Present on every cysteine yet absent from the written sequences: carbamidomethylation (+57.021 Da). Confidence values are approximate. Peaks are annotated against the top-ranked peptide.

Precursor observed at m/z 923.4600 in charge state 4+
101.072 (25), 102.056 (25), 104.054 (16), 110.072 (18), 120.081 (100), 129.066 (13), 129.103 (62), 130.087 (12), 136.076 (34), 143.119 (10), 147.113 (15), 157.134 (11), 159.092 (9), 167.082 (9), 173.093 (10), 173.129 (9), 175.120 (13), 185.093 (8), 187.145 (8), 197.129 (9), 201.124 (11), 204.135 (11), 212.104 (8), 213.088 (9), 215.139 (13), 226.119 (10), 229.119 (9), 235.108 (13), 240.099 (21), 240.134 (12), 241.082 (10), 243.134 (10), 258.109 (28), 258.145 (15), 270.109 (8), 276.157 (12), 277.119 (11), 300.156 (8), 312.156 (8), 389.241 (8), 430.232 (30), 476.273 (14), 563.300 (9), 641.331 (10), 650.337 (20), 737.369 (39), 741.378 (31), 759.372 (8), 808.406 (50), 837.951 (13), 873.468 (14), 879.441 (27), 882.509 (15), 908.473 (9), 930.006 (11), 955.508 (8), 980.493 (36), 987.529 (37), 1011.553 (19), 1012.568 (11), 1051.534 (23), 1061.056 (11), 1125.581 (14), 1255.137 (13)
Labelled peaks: 147.11 (y1) | 276.16 (y2) | 389.24 (y3) | 476.27 (y4) | 563.30 (y5) | 650.34 (y6) | 737.37 (y7) | 808.41 (y8) | 879.44 (y9) | 243.13 (b2) | 129.10 (y1-H2O) | 130.09 (y1-NH3) | 258.15 (y2-H2O) | 102.06 (a1) | 215.14 (a2) | 173.13 (int(SL-CO)) | 201.12 (int(SL)) | 229.12 (int(DI)) | 240.10 (int(EQ-H2O)) | 258.11 (int(EQ)) | 277.12 (int(FE)) | 300.16 (int(ALD)) | 101.07 (imm. Q) | 104.05 (imm. M) | 120.08 (imm. F) | 136.08 (imm. Y)
Candidate sequences: {"EIVRDIKEKLCYVALDFEQEMAMAASSSSLEK": "highly likely, 90%"}
Modified residues: only the fixed ones; Calculated monoisotopic mass: 3689.7991 Da; Mass error: +3.2 ppm; Residues the ladder does not order: E1-I2, V3-M23

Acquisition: The sample originates from Homo sapiens. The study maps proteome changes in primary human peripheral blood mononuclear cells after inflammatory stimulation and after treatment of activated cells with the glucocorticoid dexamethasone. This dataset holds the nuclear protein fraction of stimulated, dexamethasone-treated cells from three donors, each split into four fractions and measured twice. Digestion of the proteins employed trypsin. Fragmented using HCD.